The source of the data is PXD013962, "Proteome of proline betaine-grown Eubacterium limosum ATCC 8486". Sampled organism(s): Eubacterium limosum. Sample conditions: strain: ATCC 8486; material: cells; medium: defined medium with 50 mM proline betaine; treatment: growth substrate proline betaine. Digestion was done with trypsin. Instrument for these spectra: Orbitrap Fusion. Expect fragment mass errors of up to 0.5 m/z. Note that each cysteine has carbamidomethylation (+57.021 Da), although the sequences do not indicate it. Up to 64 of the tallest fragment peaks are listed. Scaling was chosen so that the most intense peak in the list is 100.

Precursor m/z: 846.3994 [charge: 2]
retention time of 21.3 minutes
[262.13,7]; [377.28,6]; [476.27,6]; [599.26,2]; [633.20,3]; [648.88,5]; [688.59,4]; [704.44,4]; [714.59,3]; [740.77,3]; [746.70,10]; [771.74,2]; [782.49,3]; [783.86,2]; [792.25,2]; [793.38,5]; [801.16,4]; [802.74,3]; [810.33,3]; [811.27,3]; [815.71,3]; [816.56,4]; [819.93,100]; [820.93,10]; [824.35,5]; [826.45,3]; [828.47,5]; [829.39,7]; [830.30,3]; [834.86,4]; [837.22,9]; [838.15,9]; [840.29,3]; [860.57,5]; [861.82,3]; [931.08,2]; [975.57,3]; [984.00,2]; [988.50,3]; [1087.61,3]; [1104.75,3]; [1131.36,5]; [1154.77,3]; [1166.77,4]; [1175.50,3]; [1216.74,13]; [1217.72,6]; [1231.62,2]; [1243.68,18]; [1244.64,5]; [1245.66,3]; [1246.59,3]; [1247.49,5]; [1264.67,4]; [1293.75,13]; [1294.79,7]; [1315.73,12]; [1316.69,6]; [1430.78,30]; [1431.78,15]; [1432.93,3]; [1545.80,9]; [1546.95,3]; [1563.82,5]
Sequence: SIVQCEDRVEVDDK [high]
Modifications: only the fixed ones; Calculated monoisotopic mass: 1690.7832 Da; Mass error: +0.6 ppm; Explained intensity: 35%; Cleavages seen: 10 of 13; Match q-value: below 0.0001; Neutral mass: 1690.784 Da
Fragment matches:
262.13: y2
377.28: y3
476.27: y4
704.44: y6
746.70: y12 2+
837.22: precursor-H2O 2+
860.57: y7
975.57: y8
988.50: b8
1104.75: y9
1216.74: b10
1217.72: b10 isotope
1264.67: y10
1315.73: b11
1316.69: b11 isotope
1430.78: b12
1431.78: b12 isotope
1545.80: b13
1546.95: b13 isotope